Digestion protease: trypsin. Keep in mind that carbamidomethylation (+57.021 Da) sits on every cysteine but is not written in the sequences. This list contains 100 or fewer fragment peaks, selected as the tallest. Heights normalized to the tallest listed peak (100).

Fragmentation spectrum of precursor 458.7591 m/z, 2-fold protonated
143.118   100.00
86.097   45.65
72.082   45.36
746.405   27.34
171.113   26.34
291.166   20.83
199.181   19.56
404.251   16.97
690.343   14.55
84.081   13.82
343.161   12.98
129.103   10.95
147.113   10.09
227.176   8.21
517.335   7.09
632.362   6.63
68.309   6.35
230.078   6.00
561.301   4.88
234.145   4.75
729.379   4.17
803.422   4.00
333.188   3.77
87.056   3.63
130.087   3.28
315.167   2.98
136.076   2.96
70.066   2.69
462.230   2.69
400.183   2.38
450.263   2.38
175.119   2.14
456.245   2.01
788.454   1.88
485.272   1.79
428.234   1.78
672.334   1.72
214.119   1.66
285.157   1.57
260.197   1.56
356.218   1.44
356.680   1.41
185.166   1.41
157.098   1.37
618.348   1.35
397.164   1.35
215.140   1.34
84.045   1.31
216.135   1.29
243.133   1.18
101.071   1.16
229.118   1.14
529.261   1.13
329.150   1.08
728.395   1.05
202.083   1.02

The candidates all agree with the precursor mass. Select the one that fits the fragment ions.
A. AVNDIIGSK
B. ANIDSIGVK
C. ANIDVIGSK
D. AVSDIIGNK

A, AVNDIIGSK. b and y ion matches: 10 for A, 2 for B, 5 for C and 4 for D.

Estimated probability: 0.99
Fragment annotation: [(147.113, "y1"), (234.145, "y2"), (291.166, "y3"), (404.251, "y4"), (517.335, "y5"), (632.362, "y6"), (746.405, "y7"), (171.113, "b2"), (285.157, "b3"), (400.183, "b4"), (129.103, "y1-18"), (130.087, "y1-17"), (216.135, "y2-18"), (728.395, "y7-18"), (729.379, "y7-17"), (143.118, "a2"), (199.181, "int(II-28)"), (202.083, "int(ND-28)"), (214.119, "int(VN)"), (227.176, "int(II)"), (229.118, "int(DI)"), (230.078, "int(ND)"), (343.161, "int(NDI)"), (456.245, "int(NDII)"), (72.082, "imm(V)"), (84.081, "imm(K-17)"), (86.097, "imm(L/I)"), (87.056, "imm(N)")]